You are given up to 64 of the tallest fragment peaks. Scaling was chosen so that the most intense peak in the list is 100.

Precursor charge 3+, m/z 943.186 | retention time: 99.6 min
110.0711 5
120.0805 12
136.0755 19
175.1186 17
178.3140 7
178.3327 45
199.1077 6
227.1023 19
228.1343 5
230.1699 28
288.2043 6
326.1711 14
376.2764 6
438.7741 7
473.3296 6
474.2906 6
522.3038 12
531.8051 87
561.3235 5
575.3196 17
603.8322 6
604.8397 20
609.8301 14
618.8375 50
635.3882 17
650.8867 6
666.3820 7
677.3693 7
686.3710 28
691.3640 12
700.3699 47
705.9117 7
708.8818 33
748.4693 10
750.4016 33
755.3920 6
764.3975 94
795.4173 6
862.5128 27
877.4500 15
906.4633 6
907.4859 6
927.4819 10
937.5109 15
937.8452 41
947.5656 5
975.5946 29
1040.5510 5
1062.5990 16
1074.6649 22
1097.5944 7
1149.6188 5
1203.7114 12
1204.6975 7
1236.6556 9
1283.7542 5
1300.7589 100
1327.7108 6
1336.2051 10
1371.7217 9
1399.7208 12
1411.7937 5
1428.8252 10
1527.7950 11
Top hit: [TMT6plex]-GK[TMT6plex]TMADSSYQPEVLNILSFLR
Match confidence: 99%
Molecular formula: C121[13C]8H209N29[15N]2O37S | Calculated mass: 2826.5355 Da | Intensity explained: 76% | Bonds covered: 16 of 20 | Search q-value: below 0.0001 | Protein match: Fermitin family homolog 1 (FERMT1, Q9BQL6) | Location: 474-494 | Order not shown by the fragments: G1-M4, S18-F19
Matched peaks: y1 +R at 175.12; y2 +L at 288.20; y4 +SF at 522.30; y5 +L at 635.39; y6 +I at 748.47; y7 +N at 862.51; y8 +L at 975.59; y9 +V at 1074.66; y10 +E at 1203.71; y11 +P at 1300.76; y11++ at 650.89; y12 +Q at 1428.83; b4++ at 438.77; b5 +A at 947.57; b5++ at 474.29; b6 +D at 1062.60; b6++ at 531.81; b7 +S at 1149.62; b7++ at 575.32; b8 +S at 1236.66; b8++ at 618.84; b9 +Y at 1399.72; b9++ at 700.37; b10 +Q at 1527.80; b10++ at 764.40; b12++ +PE at 877.45; b15++ +VLN at 1040.55; y11-NH3 at 1283.75; y12-NH3 at 1411.79; y12-H2O++ at 705.91; b8-H2O++ at 609.83; b9-H2O++ at 691.36; b10-H2O++ at 755.39; precursor-NH3+++ at 937.51; int PE-CO at 199.11; int PE at 227.10; int LN at 228.13; int PEV at 326.17; int PEVLNI at 666.38; imm F at 120.08; imm Y at 136.08; cleaved tag at 230.17; precursor-NH3+++ M+1 at 937.85

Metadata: The sample analysed here came from Homo sapiens. Proteins extracted in 8 M urea, reduced, alkylated, trypsin digested 14 h, TMT sixplex labelled, pooled, desalted, HPLC fractionated; nano-LC-MS/MS on Orbitrap Fusion Lumos in data-dependent acquisition. Digest: trypsin. The peptide ions were fragmented by HCD; the mass spectrometer was Orbitrap Fusion Lumos.